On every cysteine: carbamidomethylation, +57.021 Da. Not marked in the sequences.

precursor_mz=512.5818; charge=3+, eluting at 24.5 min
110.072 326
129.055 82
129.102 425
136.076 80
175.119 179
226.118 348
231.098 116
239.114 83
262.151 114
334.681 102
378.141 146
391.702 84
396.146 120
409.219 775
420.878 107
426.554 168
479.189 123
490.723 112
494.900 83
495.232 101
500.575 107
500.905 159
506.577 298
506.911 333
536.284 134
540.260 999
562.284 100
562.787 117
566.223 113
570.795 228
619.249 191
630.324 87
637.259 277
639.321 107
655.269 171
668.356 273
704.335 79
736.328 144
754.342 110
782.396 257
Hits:
- EEHTSAVNKMFSR (99%)
PTMs: none | Theoretical neutral mass: 1534.7198 Da | Precursor mass error: +2.4 ppm | Share of listed intensity explained: 73% | Cleavages seen: 9 of 12 | Protein: F-box only protein 4 (FBXO4, Q9UKT5) | Neutral mass: 1534.724 Da | Stretches of unproven order: T4-A6
Peak annotations:
imm H: 110.07
y1: 175.12
a2: 231.10
HT internal: 239.11
y2: 262.15
y5(2+): 334.68
b3-H2O: 378.14
y6(2+): 391.70
y3: 409.22
y11(3+): 426.55
b4-H2O: 479.19
precursor-H2O(3+): 506.58
precursor-H2O(3+)+i: 506.91
y4: 540.26
y10-NH3(2+): 562.28
y10-NH3(2+)+i: 562.79
b5-H2O: 566.22
y10(2+): 570.80
y11-H2O(2+): 630.32
b6-H2O: 637.26
y11(2+): 639.32
b6: 655.27
y5: 668.36
b7-H2O: 736.33
b7: 754.34
y6: 782.40

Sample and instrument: This sample is of Homo sapiens origin. The protease here was trypsin. Fragmentation method: HCD.